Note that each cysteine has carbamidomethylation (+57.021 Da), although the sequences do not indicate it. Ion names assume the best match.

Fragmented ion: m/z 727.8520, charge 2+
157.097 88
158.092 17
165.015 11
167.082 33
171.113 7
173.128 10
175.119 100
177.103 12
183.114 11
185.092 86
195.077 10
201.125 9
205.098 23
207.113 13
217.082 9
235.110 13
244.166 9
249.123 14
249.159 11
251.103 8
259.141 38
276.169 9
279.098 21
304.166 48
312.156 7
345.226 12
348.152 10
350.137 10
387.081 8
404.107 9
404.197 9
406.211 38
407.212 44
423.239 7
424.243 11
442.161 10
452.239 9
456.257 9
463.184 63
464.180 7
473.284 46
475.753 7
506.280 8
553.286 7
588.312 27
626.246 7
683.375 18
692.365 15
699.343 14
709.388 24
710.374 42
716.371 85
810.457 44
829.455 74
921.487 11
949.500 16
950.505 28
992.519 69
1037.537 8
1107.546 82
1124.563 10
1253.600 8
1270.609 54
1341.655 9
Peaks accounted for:
175.12  y1 +R
345.23  y3 +GL
473.28  y4 +Q
588.31  y5 +D
716.37  y6 +Q
829.46  y7 +I
992.52  y8 +Y
1107.55  y9 +D
1270.61  y10 +Y
1341.66  y11 +A
185.09  b2 +(ac)-AA
348.15  b3 +Y
463.18  b4 +D
626.25  b5 +Y
158.09  y1-NH3
456.26  y4-NH3
699.34  y6-NH3
167.08  b2-H2O
157.10  a2
171.11  int(GL)
207.11  int(AY-CO)
235.11  int(AY)
251.10  int(YD-CO)
279.10  int(YD)
350.14  int(AYD)
442.16  int(YDY)
Best match: (ac)-AAYDYIQDQGLR 0.90
Matched intensity: 61% | Bonds covered: 10 of 11 | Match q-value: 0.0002

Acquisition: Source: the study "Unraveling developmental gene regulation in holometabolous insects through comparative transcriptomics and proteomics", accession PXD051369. The sample was taken from Bombyx mori. The proteins were cleaved with trypsin. Instrument = Orbitrap Exploris 480; fragmentation = HCD.